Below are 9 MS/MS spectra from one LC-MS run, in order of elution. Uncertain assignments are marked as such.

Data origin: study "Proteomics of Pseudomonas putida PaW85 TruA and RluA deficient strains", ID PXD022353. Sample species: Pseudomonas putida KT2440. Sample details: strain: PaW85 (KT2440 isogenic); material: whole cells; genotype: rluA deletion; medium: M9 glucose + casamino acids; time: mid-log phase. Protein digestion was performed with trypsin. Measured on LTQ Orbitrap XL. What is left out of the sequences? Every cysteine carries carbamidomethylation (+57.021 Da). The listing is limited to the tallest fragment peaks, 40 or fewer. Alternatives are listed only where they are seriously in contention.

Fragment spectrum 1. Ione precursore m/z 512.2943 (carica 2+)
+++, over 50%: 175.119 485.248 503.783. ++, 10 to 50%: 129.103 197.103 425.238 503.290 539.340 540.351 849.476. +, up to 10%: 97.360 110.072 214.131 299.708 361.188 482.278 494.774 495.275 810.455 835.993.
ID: GRGVDVHKR
Certainty: favoured
Precursor neutral mass: 1022.574 Da
Fragment ions: 175.119 = y(1), 503.783 = p-NH3^2+, 485.248 = b(5), 539.340 = y(4), 849.476 = b(8), 503.290 = p-H2O^2+, 425.238 = b(8)^2+, 197.103 = b(2)-NH3, 810.455 = y(7), 361.188 = b(7)^2+, 110.072 = H immonium, 214.131 = b(2)

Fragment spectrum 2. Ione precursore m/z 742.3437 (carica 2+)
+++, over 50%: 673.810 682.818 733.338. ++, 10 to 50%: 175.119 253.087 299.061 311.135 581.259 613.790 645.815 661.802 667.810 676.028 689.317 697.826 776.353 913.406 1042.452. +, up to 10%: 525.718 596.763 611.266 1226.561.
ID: EQALEHAEQGTDR
Certainty: probable
Modified residues: none; Elemental formula: C59H94N20O25; Error: +2.0 ppm; Intensity explained: 39%; Precursor neutral mass: 1482.673 Da
Fragment ions: 733.338 = p-H2O^2+, 311.135 = b(3)-H2O, 776.353 = y(7), 1042.452 = y(9), 175.119 = y(1), 613.790 = y(11)^2+, 913.406 = y(8), 1226.561 = y(11)

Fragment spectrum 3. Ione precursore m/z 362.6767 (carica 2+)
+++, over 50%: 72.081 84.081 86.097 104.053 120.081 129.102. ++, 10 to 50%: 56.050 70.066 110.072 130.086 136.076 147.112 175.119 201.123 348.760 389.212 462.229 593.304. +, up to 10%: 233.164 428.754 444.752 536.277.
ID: MGFGGQK
Certainty: probable
Modified residues: none; Elemental formula: C31H49N9O9S; Error: +2.0 ppm; Intensity explained: 53%; Precursor neutral mass: 723.339 Da
Fragment ions: 104.053 = M immonium, 129.102 = y(1)-H2O, 84.081 = K-NH3 immonium, 120.081 = F immonium, 593.304 = y(6), 147.112 = y(1), 389.212 = y(4), 130.086 = y(1)-NH3, 536.277 = y(5)

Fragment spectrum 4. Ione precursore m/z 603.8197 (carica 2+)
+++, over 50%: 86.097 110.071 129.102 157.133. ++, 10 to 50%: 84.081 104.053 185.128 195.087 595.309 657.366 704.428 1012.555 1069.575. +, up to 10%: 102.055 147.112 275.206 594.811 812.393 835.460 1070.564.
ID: HGNQLGGLSAPR
Certainty: probable
Modified residues: none; Elemental formula: C50H83N19O16; Error: -1.4 ppm; Intensity explained: 45%; Precursor neutral mass: 1205.625 Da
Fragment ions: 110.071 = H immonium, 86.097 = L/I immonium, 195.087 = b(2), 595.309 = p-NH3^2+, 657.366 = y(7), 1069.575 = y(11), 1012.555 = y(10), 594.811 = p-H2O^2+

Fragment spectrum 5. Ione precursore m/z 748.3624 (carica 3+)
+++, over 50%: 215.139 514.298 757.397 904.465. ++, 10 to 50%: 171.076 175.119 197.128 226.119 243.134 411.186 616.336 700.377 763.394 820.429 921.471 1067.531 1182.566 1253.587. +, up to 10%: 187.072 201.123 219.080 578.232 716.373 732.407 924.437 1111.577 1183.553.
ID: no reliable match
Precursor neutral mass: 2242.065 Da

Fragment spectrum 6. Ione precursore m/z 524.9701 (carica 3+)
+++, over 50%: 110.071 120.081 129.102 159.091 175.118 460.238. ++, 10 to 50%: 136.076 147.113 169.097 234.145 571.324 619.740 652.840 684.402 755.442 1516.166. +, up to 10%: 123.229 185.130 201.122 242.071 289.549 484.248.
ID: no peptide assigned
Precursor neutral mass: 1571.888 Da

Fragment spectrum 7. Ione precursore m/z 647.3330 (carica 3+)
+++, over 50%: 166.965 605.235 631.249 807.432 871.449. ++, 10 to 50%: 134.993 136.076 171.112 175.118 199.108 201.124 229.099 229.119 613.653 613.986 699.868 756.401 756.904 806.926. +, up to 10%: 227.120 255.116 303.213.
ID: TPETICYEIFREILR
Certainty: probable
Modified residues: only the fixed ones; Elemental formula: C87H138N22O26S; Error: -5.2 ppm; Intensity explained: 59%; Precursor neutral mass: 1938.977 Da
Fragment ions: 871.449 = y(13)^2+, 807.432 = y(12)^2+ isotope, 806.926 = y(12)^2+, 175.118 = y(1), 699.868 = y(10)^2+, 199.108 = b(2), 613.986 = y(14)^3+ isotope, 136.076 = Y immonium, 613.653 = y(14)^3+, 756.904 = y(11)^2+ isotope, 756.401 = y(11)^2+, 171.112 = a(2)

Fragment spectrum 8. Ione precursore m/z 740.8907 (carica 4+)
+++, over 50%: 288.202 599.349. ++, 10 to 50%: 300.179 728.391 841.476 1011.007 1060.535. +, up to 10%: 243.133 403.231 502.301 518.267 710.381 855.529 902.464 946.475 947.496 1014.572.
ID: VKGGVTTVLITEYHMFDEVIEPVDLR
Certainty: favoured
Close rivals: VKGGVTTVLITEYHMFEDVIEPVDLR [outside chance]
Different peptides fit this precursor.
Precursor neutral mass: 2959.534 Da
Fragment ions under the best match: 599.349 = y(5), 288.202 = y(2), 1011.007 = b(18)^2+, 728.391 = y(6), 300.179 = y(5)^2+, 1060.535 = b(19)^2+, 841.476 = y(7), 946.475 = b(17)^2+, 403.231 = y(3), 855.529 = b(9), 710.381 = y(6)-H2O, 243.133 = internal-IE, 502.301 = y(4)

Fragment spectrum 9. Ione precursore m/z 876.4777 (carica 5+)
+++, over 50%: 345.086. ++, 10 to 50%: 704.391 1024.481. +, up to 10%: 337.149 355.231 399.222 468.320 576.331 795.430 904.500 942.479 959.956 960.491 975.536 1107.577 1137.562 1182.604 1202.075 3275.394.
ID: unidentified
Precursor neutral mass: 4377.352 Da